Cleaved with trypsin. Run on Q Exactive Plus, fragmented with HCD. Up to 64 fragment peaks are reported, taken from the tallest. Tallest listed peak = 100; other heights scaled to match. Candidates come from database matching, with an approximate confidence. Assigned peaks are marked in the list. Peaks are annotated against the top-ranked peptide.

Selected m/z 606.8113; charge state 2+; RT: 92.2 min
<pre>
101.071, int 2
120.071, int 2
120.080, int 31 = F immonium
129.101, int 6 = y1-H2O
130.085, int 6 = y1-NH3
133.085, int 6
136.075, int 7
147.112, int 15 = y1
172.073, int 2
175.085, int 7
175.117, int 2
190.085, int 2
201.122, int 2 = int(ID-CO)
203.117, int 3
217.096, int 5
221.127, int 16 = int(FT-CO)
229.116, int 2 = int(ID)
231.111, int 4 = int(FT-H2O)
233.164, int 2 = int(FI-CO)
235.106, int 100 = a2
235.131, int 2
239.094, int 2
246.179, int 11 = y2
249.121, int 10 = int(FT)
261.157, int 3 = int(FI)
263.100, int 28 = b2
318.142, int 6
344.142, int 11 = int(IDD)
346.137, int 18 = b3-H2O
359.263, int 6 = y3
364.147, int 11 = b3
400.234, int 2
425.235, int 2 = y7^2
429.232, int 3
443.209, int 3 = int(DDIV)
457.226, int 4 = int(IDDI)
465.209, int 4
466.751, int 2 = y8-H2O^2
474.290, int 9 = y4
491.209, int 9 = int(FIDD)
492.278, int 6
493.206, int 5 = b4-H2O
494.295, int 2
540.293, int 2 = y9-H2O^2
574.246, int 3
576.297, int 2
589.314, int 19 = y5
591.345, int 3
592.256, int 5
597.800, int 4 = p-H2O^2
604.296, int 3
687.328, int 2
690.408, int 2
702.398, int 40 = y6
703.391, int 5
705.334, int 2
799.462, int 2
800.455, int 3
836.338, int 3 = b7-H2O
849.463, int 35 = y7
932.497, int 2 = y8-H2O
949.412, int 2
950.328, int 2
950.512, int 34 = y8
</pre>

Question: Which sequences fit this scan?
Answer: DFTFIDDIVK
Confidence in the match: confident

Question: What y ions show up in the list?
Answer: y1, y2, y3, y4, y5, y6, y7 and y8.

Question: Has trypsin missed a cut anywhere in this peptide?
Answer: No missed sites.

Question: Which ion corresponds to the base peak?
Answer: The peak at m/z 235.106 belongs to a2, i.e. the first 2 residues (DF), charge 1+, minus CO.